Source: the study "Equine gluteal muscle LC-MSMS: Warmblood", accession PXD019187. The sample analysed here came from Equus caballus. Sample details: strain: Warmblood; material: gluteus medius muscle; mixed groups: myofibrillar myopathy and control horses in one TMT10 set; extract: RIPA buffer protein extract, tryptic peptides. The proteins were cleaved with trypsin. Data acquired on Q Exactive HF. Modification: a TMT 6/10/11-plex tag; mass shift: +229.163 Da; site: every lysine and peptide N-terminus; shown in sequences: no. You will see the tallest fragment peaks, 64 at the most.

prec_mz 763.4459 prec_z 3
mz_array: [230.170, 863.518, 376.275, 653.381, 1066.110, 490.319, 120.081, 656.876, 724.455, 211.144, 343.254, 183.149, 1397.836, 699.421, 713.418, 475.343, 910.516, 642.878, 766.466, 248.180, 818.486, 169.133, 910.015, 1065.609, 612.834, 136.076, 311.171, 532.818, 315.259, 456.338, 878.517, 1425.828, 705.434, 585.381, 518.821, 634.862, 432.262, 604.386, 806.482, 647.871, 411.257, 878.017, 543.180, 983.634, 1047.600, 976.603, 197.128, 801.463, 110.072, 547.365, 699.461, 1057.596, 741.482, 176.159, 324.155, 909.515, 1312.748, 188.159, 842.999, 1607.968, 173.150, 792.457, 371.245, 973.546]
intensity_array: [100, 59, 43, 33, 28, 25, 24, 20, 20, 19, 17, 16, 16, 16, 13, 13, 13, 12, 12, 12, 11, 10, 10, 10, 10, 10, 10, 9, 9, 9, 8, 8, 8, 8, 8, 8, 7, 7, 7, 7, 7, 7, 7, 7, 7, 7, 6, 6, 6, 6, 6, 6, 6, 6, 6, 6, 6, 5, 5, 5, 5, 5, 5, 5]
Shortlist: {"LLERPPEFTLPLYNK": "firm, 99%"}
PTMs: only the fixed ones | Molecular formula: C103[13C]8H176N22[15N]2O27 | Mass error: -8.2 ppm | Matched intensity: 65% | Protein: Titin (TTN, A0A5F5PKC5) | Residues: 32575-32589 | Taxon: Equus caballus | Neutral mass: 2287.316 Da | Stretches of unproven order: P5-E7, F8-T9
Matched peaks:
120.081,immonium F
136.076,immonium Y
183.149,int LP-CO
211.144,int LP
230.170,whole tag
315.259,a1
324.155,int PPE
343.254,b1
371.245,b4²⁺
376.275,y1
411.257,b5-NH3²⁺
432.262,y5²⁺
456.338,b2
490.319,y2
532.818,b7²⁺
585.381,b3
647.871,b9-H2O²⁺
653.381,y3
656.876,b9²⁺
713.418,b10²⁺
724.455,b4-NH3
741.482,b4
766.466,y4
818.486,b12²⁺
863.518,y5
973.546,y14²⁺
976.603,y6
1047.600,b7-NH3
1312.748,b9
1397.836,a10
1425.828,b10